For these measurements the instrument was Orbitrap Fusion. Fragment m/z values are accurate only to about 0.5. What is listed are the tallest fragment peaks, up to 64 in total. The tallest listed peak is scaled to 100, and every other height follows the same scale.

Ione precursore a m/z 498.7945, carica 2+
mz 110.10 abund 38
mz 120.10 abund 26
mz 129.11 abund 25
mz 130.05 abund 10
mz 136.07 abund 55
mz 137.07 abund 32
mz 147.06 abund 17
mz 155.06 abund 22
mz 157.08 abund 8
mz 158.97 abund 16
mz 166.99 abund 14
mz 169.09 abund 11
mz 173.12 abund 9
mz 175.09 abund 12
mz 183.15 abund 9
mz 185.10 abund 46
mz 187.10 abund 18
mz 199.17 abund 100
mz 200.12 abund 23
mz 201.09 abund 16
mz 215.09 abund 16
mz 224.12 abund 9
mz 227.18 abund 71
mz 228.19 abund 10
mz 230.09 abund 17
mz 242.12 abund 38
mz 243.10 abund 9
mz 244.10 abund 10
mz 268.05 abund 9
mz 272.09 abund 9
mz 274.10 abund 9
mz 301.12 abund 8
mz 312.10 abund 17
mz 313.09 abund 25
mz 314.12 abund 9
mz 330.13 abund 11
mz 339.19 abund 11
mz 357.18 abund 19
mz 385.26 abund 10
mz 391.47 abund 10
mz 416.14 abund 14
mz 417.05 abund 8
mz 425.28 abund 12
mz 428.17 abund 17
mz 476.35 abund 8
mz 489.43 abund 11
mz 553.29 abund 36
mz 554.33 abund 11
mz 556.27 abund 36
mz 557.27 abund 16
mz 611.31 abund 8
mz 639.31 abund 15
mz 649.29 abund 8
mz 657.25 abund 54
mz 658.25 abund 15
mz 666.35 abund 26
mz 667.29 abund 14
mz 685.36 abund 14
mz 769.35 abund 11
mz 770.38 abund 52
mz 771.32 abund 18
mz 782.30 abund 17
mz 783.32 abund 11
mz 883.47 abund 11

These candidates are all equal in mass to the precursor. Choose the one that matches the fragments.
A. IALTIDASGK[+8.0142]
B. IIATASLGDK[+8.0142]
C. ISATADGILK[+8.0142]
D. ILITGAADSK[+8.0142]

It's D: ILITGAADSK[+8.0142].

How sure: 99%
What each peak is: 155.06: y1 | 199.17: a2 | 224.12: y2-18 | 227.18: b2 | 242.12: y2 | 339.19: y3-18 | 357.18: y3 | 428.17: y4 | 556.27: y6 | 557.27: y6 M+1 | 639.31: y7-18 | 657.25: y7 | 658.25: y7 M+1 | 770.38: y8 | 771.32: y8 M+1 | 883.47: y9